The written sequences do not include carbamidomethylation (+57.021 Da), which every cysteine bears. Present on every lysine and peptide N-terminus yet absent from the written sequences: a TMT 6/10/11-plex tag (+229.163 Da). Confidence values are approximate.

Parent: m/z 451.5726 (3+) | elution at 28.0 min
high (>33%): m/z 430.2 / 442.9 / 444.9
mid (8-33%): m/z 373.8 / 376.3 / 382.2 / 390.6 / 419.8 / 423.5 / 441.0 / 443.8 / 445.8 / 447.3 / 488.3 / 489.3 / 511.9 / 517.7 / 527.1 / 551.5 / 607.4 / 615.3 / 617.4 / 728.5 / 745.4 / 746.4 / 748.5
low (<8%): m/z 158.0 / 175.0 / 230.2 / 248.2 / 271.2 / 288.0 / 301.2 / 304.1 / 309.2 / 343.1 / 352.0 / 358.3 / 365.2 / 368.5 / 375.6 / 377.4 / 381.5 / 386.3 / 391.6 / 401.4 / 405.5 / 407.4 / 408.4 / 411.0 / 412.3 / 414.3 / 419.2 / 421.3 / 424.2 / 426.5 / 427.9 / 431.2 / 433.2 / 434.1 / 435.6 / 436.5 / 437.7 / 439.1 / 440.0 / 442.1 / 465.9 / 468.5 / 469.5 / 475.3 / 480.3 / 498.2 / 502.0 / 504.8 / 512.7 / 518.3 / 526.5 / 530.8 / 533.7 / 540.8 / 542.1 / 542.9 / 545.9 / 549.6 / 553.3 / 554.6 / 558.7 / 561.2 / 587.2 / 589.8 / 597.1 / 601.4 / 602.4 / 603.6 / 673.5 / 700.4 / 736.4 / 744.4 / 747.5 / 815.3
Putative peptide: QMQECAK (0.98)
Calculated monoisotopic mass: 1351.6994 Da | Matched intensity: 14% | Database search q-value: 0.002 | From protein: Exosome RNA helicase MTR4 (MTREX, P42285) | Organism: Homo sapiens | Neutral mass: 1351.696 Da
Peak labels: {"373.8": "b4++", "376.3": "y1", "377.4": "y1 M+1", "447.3": "y2", "489.3": "b2 or b6++", "607.4": "y3", "617.4": "b3", "736.4": "y4", "746.4": "b4", "747.5": "b4 M+1"}

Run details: The analysed material came from Homo sapiens. Enzyme used for proteolysis: trypsin. Fragmentation by CID; spectra measured on Orbitrap Fusion Lumos. Expect fragment mass errors of up to 0.5 m/z.